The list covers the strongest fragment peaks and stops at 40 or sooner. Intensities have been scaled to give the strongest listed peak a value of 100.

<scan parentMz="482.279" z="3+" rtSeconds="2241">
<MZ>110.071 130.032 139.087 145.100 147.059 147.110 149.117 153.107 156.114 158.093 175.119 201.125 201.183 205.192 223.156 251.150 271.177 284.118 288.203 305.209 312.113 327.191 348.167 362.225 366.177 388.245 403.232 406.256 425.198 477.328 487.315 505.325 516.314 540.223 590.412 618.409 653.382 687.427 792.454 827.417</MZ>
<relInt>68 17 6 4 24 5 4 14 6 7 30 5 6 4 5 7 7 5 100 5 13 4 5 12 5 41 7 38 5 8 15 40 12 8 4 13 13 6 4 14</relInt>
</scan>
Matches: {"(itraq8)-TVIC(pam)HLDIR": 0.90}
Modifications: an iTRAQ 8-plex tag on the N-terminus and propionamide on C4
Monoisotopic mass: 1443.8175 Da
Bonds covered: 8 of 8
Peak assignments:
| m/z | ion |
|---|---|
| 288.203 | y2 |
| 110.071 | imm(H) |
| 505.325 | b2 |
| 406.256 | b1 |
| 175.119 | y1 |
| 487.315 | b2-H2O |
| 827.417 | y6 |
| 653.382 | y5 |
| 312.113 | internal-C(pam)H |
| 618.409 | b3 |
| 516.314 | y4 |
| 477.328 | a2 |
| 540.223 | internal-C(pam)HLD |
| 271.177 | y2-NH3 |
| 251.150 | internal-HL |
| 403.232 | y3 |
| 158.093 | y1-NH3 |
| 366.177 | internal-HLD |
| 223.156 | internal-HL-CO |
| 425.198 | internal-IC(pam)H |
| 284.118 | internal-C(pam)H-CO |
| 792.454 | b4 |
| 327.191 | y5^2+ |
| 590.412 | a3 |

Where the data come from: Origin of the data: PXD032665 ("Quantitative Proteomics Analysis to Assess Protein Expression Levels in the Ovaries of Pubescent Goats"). Source organism: Capra hircus. Recorded for this sample: strain: Anhui white goat; material: ovary; itraq mix: prepubertal and pubertal ovaries. Enzymatic digestion was performed using trypsin. MS used: Q Exactive HF.